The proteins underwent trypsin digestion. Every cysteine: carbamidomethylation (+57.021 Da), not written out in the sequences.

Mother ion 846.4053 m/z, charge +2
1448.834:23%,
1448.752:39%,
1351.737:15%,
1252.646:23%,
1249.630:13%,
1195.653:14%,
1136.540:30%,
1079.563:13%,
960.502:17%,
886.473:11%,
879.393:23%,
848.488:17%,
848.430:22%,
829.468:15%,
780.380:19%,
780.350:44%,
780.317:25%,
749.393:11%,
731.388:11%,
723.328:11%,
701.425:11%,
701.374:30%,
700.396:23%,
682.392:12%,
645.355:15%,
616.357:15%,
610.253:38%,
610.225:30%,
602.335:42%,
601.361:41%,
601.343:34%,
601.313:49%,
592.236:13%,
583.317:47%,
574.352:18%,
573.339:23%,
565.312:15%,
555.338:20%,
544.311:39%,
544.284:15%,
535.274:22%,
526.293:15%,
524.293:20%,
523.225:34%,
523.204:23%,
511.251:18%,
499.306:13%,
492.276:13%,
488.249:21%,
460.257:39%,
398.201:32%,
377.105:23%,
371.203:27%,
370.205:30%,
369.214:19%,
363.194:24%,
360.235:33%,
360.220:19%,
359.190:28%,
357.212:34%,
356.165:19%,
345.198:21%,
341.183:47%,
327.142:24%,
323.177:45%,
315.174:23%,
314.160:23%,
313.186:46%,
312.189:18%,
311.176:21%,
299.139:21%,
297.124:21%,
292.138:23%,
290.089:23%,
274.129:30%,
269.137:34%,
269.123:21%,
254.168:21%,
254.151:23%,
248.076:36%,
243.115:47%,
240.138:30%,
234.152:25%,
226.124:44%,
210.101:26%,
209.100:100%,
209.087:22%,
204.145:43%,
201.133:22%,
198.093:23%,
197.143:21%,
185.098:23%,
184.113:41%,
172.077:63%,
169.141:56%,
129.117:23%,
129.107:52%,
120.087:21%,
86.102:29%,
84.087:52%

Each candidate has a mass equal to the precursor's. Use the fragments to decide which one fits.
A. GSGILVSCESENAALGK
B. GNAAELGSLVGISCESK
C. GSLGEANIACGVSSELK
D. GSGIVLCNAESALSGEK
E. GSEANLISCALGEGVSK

Option: B; peptide: GNAAELGSLVGISCESK.

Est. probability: 99%
Fragment annotation:
234.152: y2
363.194: y3
523.225: y4
610.253: y5
723.328: y6
780.350: y7
879.393: y8
1079.563: y10
1136.540: y11
1249.630: y12
172.077: b2
243.115: b3
314.160: b4
592.236: y5-18
488.249: y9-17^2+
297.124: b4-17